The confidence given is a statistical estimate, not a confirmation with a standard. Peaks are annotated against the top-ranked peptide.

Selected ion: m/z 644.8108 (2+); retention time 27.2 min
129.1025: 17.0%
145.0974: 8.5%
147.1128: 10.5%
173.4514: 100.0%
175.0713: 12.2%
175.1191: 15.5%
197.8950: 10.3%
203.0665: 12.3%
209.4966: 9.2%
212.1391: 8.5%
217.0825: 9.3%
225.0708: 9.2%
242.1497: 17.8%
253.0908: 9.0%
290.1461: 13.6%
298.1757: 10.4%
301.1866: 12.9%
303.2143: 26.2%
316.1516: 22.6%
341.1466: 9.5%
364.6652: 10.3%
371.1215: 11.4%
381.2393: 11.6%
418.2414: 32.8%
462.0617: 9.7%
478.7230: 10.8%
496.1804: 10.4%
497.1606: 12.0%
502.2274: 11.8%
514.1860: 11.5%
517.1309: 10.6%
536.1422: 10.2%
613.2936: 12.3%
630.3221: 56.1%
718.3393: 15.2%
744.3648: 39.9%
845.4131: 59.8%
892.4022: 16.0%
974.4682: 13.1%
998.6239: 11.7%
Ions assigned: 147.1128 [y1 +K], 303.2143 [y2 +R], 418.2414 [y3 +D], 630.3221 [y5 +PD], 744.3648 [y6 +N], 845.4131 [y7 +T], 203.0665 [b2 +SD], 316.1516 [b3 +L], 129.1025 [y1-H2O], 613.2936 [y5-NH3], 478.7230 [y8-NH3++], 175.0713 [a2], 242.1497 [int LQ]
Plausible peptides:
1) SDLQTNPDDRK [0.99]
Modified residues: none
Precursor mass error: +1.2 ppm
Share of listed intensity explained: 46%
Bond coverage: 8 of 10
Observed mass: 1287.607 Da
Order not shown by the fragments: S1-D2, P7-D8

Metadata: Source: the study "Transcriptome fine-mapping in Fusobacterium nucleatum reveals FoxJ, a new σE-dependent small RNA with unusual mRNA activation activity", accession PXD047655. The sample was obtained from Fusobacterium nucleatum subsp. nucleatum ATCC 23726. Recorded for this sample: strain: ATCC 23726; material: cells; genome: NZ_CP028109.1. Protease for the digest: trypsin. Acquisition: HCD on Orbitrap Fusion.